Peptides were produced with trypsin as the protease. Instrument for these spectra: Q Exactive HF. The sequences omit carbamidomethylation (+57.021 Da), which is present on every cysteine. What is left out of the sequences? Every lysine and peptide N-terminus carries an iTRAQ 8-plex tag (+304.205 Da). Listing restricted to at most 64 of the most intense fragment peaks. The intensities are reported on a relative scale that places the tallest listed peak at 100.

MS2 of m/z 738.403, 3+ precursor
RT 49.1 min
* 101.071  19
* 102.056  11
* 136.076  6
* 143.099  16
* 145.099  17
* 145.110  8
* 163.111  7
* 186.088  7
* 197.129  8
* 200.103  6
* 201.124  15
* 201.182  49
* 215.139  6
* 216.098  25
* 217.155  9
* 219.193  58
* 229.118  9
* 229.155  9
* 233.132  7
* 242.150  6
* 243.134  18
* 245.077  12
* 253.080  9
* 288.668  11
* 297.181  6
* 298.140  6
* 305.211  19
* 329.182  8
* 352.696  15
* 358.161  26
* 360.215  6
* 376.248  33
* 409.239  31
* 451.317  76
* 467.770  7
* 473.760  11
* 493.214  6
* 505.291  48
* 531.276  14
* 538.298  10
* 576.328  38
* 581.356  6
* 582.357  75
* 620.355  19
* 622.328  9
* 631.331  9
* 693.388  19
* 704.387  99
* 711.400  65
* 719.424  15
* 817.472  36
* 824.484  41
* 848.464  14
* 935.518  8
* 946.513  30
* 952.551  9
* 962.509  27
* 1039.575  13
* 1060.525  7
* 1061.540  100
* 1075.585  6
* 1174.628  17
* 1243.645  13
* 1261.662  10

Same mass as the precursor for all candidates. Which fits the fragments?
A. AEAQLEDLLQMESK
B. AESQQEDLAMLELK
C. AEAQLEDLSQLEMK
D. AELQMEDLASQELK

Which one? C, AEAQLEDLSQLEMK.

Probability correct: 0.99
Peak annotations: imm. Q = 101.07 | imm. E = 102.06 | int. AQ = 200.10 | int. LS = 201.12 | int. LE-CO = 215.14 | int. SQ = 216.10 | int. DL = 229.12 | int. QL = 242.15 | int. LE = 243.13 | int. ED = 245.08 | whole tag = 305.21 | int. LSQ = 329.18 | int. LED = 358.16 | b1+ = 376.25 | y1+ = 451.32 | y5-H2O++ = 467.77 | b2+ = 505.29 | b3+ = 576.33 | y2+ = 582.36 | y3-H2O+ = 693.39 | b4+ = 704.39 | y3+ = 711.40 | b5+ = 817.47 | y4+ = 824.48 | y5-NH3+ = 935.52 | b6+ = 946.51 | y5+ = 952.55 | y6+ = 1039.58 | b7+ = 1061.54 | b8+ = 1174.63 | b9-H2O+ = 1243.65 | b9+ = 1261.66